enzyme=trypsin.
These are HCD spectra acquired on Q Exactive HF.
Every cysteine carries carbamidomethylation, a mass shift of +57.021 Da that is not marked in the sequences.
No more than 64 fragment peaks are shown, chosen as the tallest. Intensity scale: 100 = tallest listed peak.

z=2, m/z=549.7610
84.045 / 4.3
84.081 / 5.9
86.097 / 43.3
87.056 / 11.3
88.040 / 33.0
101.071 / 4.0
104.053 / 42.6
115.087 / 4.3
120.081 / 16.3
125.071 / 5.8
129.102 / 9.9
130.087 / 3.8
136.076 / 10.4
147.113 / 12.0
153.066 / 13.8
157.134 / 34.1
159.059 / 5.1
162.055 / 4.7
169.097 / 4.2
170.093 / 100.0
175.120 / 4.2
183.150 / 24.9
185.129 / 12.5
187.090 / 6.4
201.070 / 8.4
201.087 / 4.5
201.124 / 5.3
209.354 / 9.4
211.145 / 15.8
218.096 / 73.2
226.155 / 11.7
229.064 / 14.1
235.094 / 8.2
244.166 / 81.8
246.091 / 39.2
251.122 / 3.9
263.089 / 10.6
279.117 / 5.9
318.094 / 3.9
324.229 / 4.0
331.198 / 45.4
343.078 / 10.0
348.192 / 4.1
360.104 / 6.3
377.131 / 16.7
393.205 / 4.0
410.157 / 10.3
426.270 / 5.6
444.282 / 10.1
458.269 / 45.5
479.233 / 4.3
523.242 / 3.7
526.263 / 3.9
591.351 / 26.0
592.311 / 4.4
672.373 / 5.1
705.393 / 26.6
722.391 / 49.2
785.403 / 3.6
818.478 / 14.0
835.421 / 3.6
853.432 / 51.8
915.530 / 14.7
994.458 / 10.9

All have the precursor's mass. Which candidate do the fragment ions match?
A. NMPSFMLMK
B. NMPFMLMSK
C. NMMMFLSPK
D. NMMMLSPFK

Option C. The b and y ion matches total 3 for A, 3 for B, 9 for C and 6 for D.

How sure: high, 99%
Marked peaks: y1 = 147.113, y2 = 244.166, y3 = 331.198, y4 = 444.282, y5 = 591.351, y6 = 722.391, y7 = 853.432, b2 = 246.091, b3 = 377.131, y1-H2O = 129.102, y1-NH3 = 130.087, y2-H2O = 226.155, y4-H2O = 426.270, y7-H2O = 835.421, b2-NH3 = 229.064, b3-NH3 = 360.104, a1 = 87.056, a2 = 218.096, LS internal = 201.124, MM-CO internal = 235.094, MF-CO internal = 251.122, MM internal = 263.089, MF internal = 279.117, FLS internal = 348.192, MMF internal = 410.157, MFLS internal = 479.233, MMFL internal = 523.242, Imm-K-NH3 = 84.081, Imm-L/I = 86.097, Imm-M = 104.053, Imm-F = 120.081